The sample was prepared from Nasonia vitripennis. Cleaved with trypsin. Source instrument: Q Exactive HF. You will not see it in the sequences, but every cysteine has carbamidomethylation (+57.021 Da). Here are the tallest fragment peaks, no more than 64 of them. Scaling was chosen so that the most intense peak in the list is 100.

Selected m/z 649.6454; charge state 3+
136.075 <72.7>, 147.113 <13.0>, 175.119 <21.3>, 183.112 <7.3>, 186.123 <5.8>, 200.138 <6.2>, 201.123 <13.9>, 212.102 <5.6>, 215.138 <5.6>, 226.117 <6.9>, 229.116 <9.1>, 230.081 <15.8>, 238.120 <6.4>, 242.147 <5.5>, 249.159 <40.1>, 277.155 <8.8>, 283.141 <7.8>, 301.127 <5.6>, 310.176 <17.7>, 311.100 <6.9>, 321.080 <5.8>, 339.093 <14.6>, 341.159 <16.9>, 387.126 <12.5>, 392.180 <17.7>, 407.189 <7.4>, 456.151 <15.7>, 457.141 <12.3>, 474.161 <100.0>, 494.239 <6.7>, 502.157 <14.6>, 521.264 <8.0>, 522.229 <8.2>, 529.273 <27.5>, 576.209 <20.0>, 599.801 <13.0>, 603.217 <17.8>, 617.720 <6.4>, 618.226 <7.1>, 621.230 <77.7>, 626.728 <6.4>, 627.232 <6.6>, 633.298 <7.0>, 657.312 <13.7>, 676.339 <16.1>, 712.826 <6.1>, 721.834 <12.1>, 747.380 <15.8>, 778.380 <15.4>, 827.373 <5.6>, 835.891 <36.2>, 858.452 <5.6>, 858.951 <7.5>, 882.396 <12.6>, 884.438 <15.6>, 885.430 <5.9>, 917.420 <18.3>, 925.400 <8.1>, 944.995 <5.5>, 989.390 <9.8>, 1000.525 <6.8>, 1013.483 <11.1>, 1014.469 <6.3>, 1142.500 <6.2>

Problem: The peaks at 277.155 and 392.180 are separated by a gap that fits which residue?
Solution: The residue matching the gap of 115.025 is aspartate (D), residue mass 115.027.

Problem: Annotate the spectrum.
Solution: 136.08 = Y immonium; 249.16 = a2; 835.89 = y14^2; 529.27 = y4; 175.12 = y1; 917.42 = y15^2; 392.18 = b3; 676.34 = y5; 747.38 = y6; 884.44 = y7; 778.38 = y13^2; 657.31 = y11^2; 599.80 = y10^2; 721.83 = y12^2; 1013.48 = y8; 277.16 = b2; 712.83 = y12-H2O^2; 827.37 = y14-NH3^2

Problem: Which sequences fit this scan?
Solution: LYDLEDGKEHAFPQER
P(correct): 99%

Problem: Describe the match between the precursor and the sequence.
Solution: The calculated value is m/z 649.6463, and the resulting error is -1.4 ppm.

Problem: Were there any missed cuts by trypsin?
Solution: Missed sites: 1, after K8.